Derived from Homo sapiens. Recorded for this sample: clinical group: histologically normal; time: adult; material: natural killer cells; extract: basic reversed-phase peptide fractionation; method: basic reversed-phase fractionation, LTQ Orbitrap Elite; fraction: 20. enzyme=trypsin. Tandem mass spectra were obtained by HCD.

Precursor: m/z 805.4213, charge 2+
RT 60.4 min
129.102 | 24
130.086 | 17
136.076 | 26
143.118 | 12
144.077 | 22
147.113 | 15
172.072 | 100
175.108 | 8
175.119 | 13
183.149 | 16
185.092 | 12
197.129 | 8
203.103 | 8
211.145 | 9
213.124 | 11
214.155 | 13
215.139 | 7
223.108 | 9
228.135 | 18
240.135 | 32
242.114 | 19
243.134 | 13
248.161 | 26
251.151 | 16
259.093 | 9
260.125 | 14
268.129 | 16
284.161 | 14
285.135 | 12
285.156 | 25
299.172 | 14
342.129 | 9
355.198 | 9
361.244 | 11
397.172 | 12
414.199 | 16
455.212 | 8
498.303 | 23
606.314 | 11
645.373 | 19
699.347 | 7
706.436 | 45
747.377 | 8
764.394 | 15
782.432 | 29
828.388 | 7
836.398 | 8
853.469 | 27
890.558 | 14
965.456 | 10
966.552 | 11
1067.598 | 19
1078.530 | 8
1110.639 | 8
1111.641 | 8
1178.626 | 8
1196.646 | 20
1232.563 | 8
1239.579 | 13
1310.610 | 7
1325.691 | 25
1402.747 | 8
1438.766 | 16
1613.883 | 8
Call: [Carbamyl]-QIEETLAHFHLTK
How sure: almost certain, 99%
Mods: carbamylation on the N-terminus
Elemental formula: C72H112N20O22
Calculated monoisotopic mass: 1608.8260 Da
Mass error: +1.3 ppm
Bonds covered: 12 of 12
From protein: Hexokinase-1 (HK1, P19367)
Organism: Homo sapiens
Peaks accounted for: [(129.102, "y1-H2O"), (130.086, "y1-NH3"), (144.077, "a1"), (147.113, "y1"), (172.072, "b1"), (197.129, "int. TL-H2O"), (215.139, "int. TL"), (243.134, "int. IE"), (248.161, "y2"), (251.151, "int. HL"), (259.093, "int. EE"), (268.129, "b2-NH3"), (285.135, "int. HF"), (285.156, "b2"), (361.244, "y3"), (397.172, "b3-NH3"), (414.199, "b3"), (498.303, "y4"), (645.373, "y5"), (782.432, "y6"), (853.469, "y7"), (966.552, "y8"), (1067.598, "y9"), (1178.626, "y10-H2O"), (1196.646, "y10"), (1232.563, "b10-NH3"), (1325.691, "y11"), (1438.766, "y12")]